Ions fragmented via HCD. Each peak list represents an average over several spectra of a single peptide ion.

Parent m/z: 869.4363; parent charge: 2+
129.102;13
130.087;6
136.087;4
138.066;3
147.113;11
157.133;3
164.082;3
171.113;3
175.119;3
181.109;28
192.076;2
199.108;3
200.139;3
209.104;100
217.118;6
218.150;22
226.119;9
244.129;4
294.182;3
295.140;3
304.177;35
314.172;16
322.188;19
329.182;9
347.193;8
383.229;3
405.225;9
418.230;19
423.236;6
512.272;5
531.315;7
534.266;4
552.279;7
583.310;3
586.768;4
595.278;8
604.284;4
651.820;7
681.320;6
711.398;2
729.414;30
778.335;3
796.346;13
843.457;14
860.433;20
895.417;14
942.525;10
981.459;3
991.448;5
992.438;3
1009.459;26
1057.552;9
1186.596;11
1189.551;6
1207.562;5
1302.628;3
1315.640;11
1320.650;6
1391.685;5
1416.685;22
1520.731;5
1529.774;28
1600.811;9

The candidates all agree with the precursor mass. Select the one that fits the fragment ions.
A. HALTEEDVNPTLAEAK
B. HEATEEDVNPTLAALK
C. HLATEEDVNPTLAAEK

(A)
A count of matched b and y ions gives 27 for A, 2 for B and 23 for C.

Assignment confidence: 99%
Marked peaks: 129.102 y1-18, 130.087 y1-17, 147.113 y1, 171.113 int. PT-28, 181.109 a2, 199.108 int. PT, 200.139 y2-18, 209.104 b2, 218.150 y2, 304.177 b3-18, 314.172 int. LAE, 322.188 b3, 329.182 y3-18, 347.193 y3, 383.229 int. PTLA, 405.225 b4-18, 418.230 y4, 423.236 b4, 512.272 int. PTLAE, 531.315 y5, 534.266 b5-18, 552.279 b5, 583.310 int. PTLAEA, 595.278 b11-18^2, 604.284 b11^2, 651.820 b12-18^2, 681.320 b6, 711.398 y7-18, 729.414 y7, 778.335 b7-18, 796.346 b7, 843.457 y8, 860.433 parent-18^2, 895.417 b8, 942.525 y9, 981.459 a9, 991.448 b9-18, 992.438 b9-17, 1009.459 b9, 1057.552 y10, 1186.596 y11, 1189.551 b11-18, 1207.562 b11, 1302.628 b12-18, 1315.640 y12, 1320.650 b12, 1391.685 b13, 1416.685 y13, 1520.731 b14, 1529.774 y14, 1600.811 y15